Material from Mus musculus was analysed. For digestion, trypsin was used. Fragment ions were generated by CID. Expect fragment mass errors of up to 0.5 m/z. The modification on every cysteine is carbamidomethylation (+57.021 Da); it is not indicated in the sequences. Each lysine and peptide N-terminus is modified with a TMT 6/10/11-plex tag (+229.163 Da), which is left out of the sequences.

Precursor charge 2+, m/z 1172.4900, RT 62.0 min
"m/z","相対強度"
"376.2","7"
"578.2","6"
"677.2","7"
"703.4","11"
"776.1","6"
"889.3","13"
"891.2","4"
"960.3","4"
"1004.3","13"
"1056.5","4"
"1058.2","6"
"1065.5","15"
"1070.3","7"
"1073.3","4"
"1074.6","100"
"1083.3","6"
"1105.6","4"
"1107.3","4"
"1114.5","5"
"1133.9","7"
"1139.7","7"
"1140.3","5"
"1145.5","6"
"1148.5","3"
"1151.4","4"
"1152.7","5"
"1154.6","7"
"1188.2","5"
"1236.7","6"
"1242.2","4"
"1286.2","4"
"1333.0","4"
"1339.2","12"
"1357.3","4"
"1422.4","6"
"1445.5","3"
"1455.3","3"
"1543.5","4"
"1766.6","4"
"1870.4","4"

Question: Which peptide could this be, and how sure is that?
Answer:
#1 VVCDADDS(+79.97)DS(+79.97)DVVSDK - 0.99

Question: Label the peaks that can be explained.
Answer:
376.2,y(1)
578.2,y(3)
677.2,y(4)
776.1,y(5)
891.2,y(6)
1058.2,y(7)
1455.3,y(10)
703.4,b(4)
889.3,b(6)
1004.3,b(7)
1286.2,b(9)
1766.6,b(13)
960.3,y(7)-H3PO4
1242.2,y(9)-H3PO4
1357.3,y(10)-H3PO4
1543.5,y(12)-H3PO4
1073.3,b(8)-H3PO4
1188.2,b(9)-H3PO4
1870.4,b(15)-H3PO4

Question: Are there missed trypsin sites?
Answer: No missed sites.